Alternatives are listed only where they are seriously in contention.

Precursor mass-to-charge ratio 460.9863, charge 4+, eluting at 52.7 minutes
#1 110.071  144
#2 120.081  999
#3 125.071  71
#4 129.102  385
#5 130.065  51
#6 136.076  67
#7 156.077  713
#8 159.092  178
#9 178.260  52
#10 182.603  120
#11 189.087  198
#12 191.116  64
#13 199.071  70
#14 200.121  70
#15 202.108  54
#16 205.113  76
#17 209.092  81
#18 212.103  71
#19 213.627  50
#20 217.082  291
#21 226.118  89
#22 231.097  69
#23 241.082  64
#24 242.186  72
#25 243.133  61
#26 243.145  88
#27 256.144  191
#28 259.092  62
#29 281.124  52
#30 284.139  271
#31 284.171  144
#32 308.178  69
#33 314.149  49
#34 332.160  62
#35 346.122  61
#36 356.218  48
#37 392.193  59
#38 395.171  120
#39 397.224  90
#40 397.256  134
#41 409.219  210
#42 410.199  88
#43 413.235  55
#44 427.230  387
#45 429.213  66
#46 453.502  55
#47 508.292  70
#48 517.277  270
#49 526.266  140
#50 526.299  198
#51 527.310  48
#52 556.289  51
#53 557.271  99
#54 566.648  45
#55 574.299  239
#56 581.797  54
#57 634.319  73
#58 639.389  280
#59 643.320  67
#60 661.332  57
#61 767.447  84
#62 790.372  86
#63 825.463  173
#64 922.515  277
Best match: KNPSFSEEPWLEIKH (near certain, 99%)
PTMs: none | Matched intensity: 84% | Bonds covered: 12 of 14 | Order taken from the database: K1-N2, P3-S4
Fragment matches: 110.07 (Imm-H) | 120.08 (Imm-F) | 156.08 (y1) | 159.09 (Imm-W) | 189.09 (int. SE-CO) | 199.07 (int. SE-H2O) | 205.11 (b4-H2O^2) | 212.10 (int. NP) | 217.08 (int. SE) | 226.12 (b2-NH3) | 231.10 (int. EE-CO) | 241.08 (int. EE-H2O) | 242.19 (int. IK) | 243.13 (int. LE) | 243.15 (b2) | 256.14 (int. PW-CO) | 259.09 (int. EE) | 284.14 (int. PW) | 284.17 (y2) | 308.18 (y7^3) | 314.15 (int. PSF-H2O) | 332.16 (int. PSF) | 346.12 (int. SEE) | 356.22 (int. LEI) | 397.22 (int. PWL) | 397.26 (y3) | 409.22 (b4-H2O) | 410.20 (b4-NH3) | 413.24 (y6^2) | 427.23 (b4) | 429.21 (int. WLE) | 508.29 (y4-H2O) | 517.28 (y8-H2O^2) | 526.27 (int. EPWL) | 526.30 (y4) | 556.29 (b5-H2O) | 557.27 (b5-NH3) | 574.30 (b5) | 581.80 (y9-H2O^2) | 634.32 (y10^2) | 639.39 (y5) | 643.32 (b6-H2O) | 661.33 (b6) | 767.45 (int. PWLEIK) | 790.37 (b7) | 825.46 (y6) | 922.52 (y7)

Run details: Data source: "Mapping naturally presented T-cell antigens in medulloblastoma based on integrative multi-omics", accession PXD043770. Source species: Homo sapiens. Conditions of this sample: material: brain tumor tissue; clinical group: medulloblastoma; extract: HLA class II immunoprecipitation (Tü39 and L243). Prep note: protease digestion skipped. Mass spectrometer: Orbitrap Fusion Lumos. Fragmentation method: HCD.